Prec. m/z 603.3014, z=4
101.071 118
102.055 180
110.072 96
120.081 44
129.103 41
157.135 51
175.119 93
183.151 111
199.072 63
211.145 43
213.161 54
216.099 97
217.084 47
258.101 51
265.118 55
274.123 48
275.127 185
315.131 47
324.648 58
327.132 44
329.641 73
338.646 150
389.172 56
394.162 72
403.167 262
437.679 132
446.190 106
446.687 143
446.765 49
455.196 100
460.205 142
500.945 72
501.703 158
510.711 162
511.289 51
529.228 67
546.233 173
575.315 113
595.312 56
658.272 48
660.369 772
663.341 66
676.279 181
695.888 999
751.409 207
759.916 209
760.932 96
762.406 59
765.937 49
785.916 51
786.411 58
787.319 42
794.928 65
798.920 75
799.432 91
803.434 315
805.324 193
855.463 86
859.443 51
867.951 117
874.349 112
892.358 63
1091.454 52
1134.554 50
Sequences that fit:
#1 HHGQSEESQALGQEIVAFMRR (50%)
#2 HHGQSEESQAIGQEIVAFMRR (50%)
Measured neutral mass: 2409.176 Da
Identified fragments, assuming the first:
| m/z | ion |
|---|---|
| 695.89 | y12^2 |
| 660.37 | y11^2 |
| 803.43 | y14^2 |
| 403.17 | b7^2 |
| 759.92 | y13^2 |
| 751.41 | y13-NH3^2 |
| 805.32 | b7 |
| 275.13 | b2 |
| 676.28 | b6 |
| 102.06 | E immonium |
| 546.23 | b10^2 |
| 510.71 | b9^2 |
| 501.70 | b9-H2O^2 |
| 338.65 | b6^2 |
| 446.69 | b8^2 |
| 460.21 | b4 |
| 437.68 | b8-H2O^2 |
| 101.07 | Q immonium |
| 867.95 | y15^2 |
| 575.32 | y9^2 |
| 874.35 | b8-H2O |
| 216.10 | int. QS |
| 110.07 | H immonium |
| 175.12 | y1 |
| 329.64 | b6-H2O^2 |
| 394.16 | b7-H2O^2 |
| 529.23 | b5-H2O |
| 663.34 | y5-NH3 |
| 794.93 | y14-NH3^2 |
| 199.07 | int. SE-H2O |
| 892.36 | b8 |
| 762.41 | y6-NH3 |
| 595.31 | y10-NH3^2 |
| 265.12 | b5-H2O^2 |
| 213.16 | int. IV |
| 1091.45 | b10 |
| 859.44 | y15-NH3^2 |
| 511.29 | y8^2 |
| 446.77 | y7^2 |
| 274.12 | b5^2 |
| 658.27 | b6-H2O |
| 217.08 | int. SE |
| 315.13 | int. GQE |
| 120.08 | F immonium |
| 787.32 | b7-H2O |

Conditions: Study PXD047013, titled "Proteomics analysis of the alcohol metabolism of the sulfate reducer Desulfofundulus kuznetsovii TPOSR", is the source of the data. The sample was prepared from Desulfofundulus sp. TPOSR. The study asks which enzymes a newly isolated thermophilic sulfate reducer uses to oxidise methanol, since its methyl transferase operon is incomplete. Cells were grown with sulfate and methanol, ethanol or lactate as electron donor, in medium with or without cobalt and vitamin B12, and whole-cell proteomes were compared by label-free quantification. Proteolytic enzyme: trypsin. The measurements used Orbitrap Exploris 480 as the mass spectrometer and HCD for fragmentation.